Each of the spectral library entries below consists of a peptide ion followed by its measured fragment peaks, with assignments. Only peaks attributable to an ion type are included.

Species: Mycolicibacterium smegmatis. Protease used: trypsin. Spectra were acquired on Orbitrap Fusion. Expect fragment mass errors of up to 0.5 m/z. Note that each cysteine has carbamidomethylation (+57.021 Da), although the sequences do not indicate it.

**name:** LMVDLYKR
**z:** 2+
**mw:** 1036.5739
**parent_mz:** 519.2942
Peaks
m/z 136.13 intensidad 8 [imm(Y)]
m/z 157.16 intensidad 9 [y1-H2O]
m/z 175.14 intensidad 45 [y1]
m/z 217.11 intensidad 98 [a2]
m/z 245.07 intensidad 44 [b2]
m/z 303.08 intensidad 9 [y2]
m/z 347.98 intensidad 27 [y5 2+]
m/z 397.34 intensidad 25 [y6 2+]
m/z 459.36 intensidad 6 [b4]
m/z 462.84 intensidad 22 [y7 2+]
m/z 466.24 intensidad 18 [y3]
m/z 467.34 intensidad 6 [y3 isotope]
m/z 579.35 intensidad 51 [y4]
m/z 580.37 intensidad 13 [y4 isotope]
m/z 677.42 intensidad 8 [y5-NH3]
m/z 694.44 intensidad 65 [y5]
m/z 695.37 intensidad 23 [y5 isotope]
m/z 793.48 intensidad 100 [y6]
m/z 794.42 intensidad 29 [y6 isotope]
m/z 924.49 intensidad 29 [y7]
m/z 925.55 intensidad 7 [y7 isotope]
//
Confidence in the match: 99%

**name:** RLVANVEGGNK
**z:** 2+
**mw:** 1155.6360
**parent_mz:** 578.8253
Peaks
m/z 129.10 intensidad 100 [a1 or y1-H2O]
m/z 147.18 intensidad 29 [y1]
m/z 244.15 intensidad 16 [y2-NH3]
m/z 261.25 intensidad 16 [y2]
m/z 318.12 intensidad 10 [y3]
m/z 358.24 intensidad 7 [y4-NH3]
m/z 369.30 intensidad 8 [b3]
m/z 375.17 intensidad 36 [y4]
m/z 412.31 intensidad 5 [a4]
m/z 440.28 intensidad 11 [b4]
m/z 486.19 intensidad 6 [y5-H2O]
m/z 504.22 intensidad 11 [y5]
m/z 554.33 intensidad 32 [b5]
m/z 555.32 intensidad 8 [b5 isotope]
m/z 570.22 intensidad 49 [prec-H2O 2+]
m/z 636.46 intensidad 6 [b6-NH3]
m/z 653.44 intensidad 37 [b6]
m/z 654.43 intensidad 9 [b6 isotope]
m/z 754.51 intensidad 27 [a7]
m/z 782.54 intensidad 54 [b7]
m/z 783.49 intensidad 14 [b7 isotope]
m/z 788.44 intensidad 6 [y8]
m/z 811.54 intensidad 6 [a8]
m/z 839.50 intensidad 12 [b8]
m/z 840.52 intensidad 4 [b8 isotope]
m/z 868.52 intensidad 11 [a9]
m/z 879.45 intensidad 5 [b9-NH3]
m/z 887.53 intensidad 4 [y9]
m/z 896.57 intensidad 42 [b9]
m/z 897.64 intensidad 12 [b9 isotope]
m/z 982.56 intensidad 13 [y10-H2O or a10]
m/z 1000.59 intensidad 4 [y10]
m/z 1010.59 intensidad 31 [b10]
//
Confidence in the match: 99%

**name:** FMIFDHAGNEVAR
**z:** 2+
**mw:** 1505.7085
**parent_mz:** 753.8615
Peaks
m/z 158.13 intensidad 7 [y1-NH3]
m/z 175.11 intensidad 36 [y1]
m/z 229.12 intensidad 9 [y2-NH3]
m/z 246.17 intensidad 10 [y2]
m/z 251.13 intensidad 100 [a2]
m/z 279.12 intensidad 94 [b2]
m/z 345.22 intensidad 15 [y3]
m/z 392.16 intensidad 18 [b3]
m/z 427.37 intensidad 54 [y8 2+]
m/z 474.30 intensidad 7 [y4]
m/z 475.86 intensidad 10 [y9-H2O 2+]
m/z 549.44 intensidad 15 [y10-H2O 2+]
m/z 558.55 intensidad 39 [y10 2+]
m/z 588.44 intensidad 8 [y5]
m/z 645.32 intensidad 59 [y6]
m/z 646.35 intensidad 27 [y6 isotope]
m/z 680.27 intensidad 9 [y12 2+]
m/z 716.41 intensidad 79 [y7]
m/z 717.38 intensidad 29 [y7 isotope]
m/z 791.37 intensidad 6 [b6]
m/z 836.42 intensidad 8 [y8-NH3]
m/z 853.47 intensidad 81 [y8]
m/z 854.45 intensidad 39 [y8 isotope]
m/z 968.46 intensidad 44 [y9]
m/z 969.47 intensidad 25 [y9 isotope]
m/z 1115.58 intensidad 42 [y10]
m/z 1116.61 intensidad 38 [y10 isotope]
m/z 1228.60 intensidad 19 [y11]
m/z 1229.64 intensidad 18 [y11 isotope]
//
Confidence in the match: 99%

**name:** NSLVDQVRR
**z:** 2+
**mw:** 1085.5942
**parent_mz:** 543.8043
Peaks
m/z 157.12 intensidad 7 [y1-H2O]
m/z 158.08 intensidad 8 [y1-NH3]
m/z 174.21 intensidad 20 [a2]
m/z 175.11 intensidad 64 [y1]
m/z 184.10 intensidad 6 [b2-H2O]
m/z 185.11 intensidad 10 [b2-NH3]
m/z 202.11 intensidad 29 [b2]
m/z 279.75 intensidad 100 [y4 2+]
m/z 297.16 intensidad 15 [b3-H2O]
m/z 315.16 intensidad 41 [b3]
m/z 337.25 intensidad 12 [y5 2+]
m/z 414.25 intensidad 7 [b4]
m/z 443.42 intensidad 17 [y7 2+]
m/z 486.94 intensidad 20 [y8 2+]
m/z 535.23 intensidad 70 [prec-H2O 2+]
m/z 541.34 intensidad 18 [y4-NH3]
m/z 558.36 intensidad 19 [y4]
m/z 655.42 intensidad 5 [y5-H2O]
m/z 656.39 intensidad 38 [y5-NH3]
m/z 657.38 intensidad 8 [b6]
m/z 673.50 intensidad 10 [y5]
m/z 755.47 intensidad 34 [y6-NH3]
m/z 772.53 intensidad 10 [y6]
m/z 868.48 intensidad 14 [y7-NH3]
m/z 912.55 intensidad 14 [b8]
m/z 913.58 intensidad 7 [b8 isotope]
//
Confidence in the match: 99%